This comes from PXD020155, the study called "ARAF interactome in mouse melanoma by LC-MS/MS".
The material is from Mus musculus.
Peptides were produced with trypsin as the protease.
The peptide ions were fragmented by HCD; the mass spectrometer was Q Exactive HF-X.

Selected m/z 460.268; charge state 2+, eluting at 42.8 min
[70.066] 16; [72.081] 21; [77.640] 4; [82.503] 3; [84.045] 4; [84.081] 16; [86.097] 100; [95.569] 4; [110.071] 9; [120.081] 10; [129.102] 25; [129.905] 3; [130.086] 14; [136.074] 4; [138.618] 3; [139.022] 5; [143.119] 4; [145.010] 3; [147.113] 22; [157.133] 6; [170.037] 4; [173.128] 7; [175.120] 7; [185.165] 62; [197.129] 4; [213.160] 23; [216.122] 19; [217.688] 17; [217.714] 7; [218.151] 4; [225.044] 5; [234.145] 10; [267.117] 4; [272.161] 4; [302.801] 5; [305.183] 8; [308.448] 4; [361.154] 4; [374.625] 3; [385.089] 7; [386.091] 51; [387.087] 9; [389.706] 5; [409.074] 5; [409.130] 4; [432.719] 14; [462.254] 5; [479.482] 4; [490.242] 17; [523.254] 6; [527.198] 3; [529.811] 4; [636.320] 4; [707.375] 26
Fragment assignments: y1 +K 147.11, y2 +S 234.15, y3 +A 305.18, y5 +SM 523.25, y7 +AI 707.38, b2 +IV 213.16, y1-H2O 129.10, y1-NH3 130.09, a2 185.17, int(AIS) 272.16, Imm-V 72.08, Imm-K-NH3 84.08, Imm-L/I 86.10
Best candidate: IVAISMASK
ID confidence: 95%
Other candidates: -
Formula: C40H74N10O12S; Monoisotopic mass: 918.5208 Da; Protein match: Transcriptional repressor NF-X1 (Nfx1, B1AY10); Neutral mass: 918.521 Da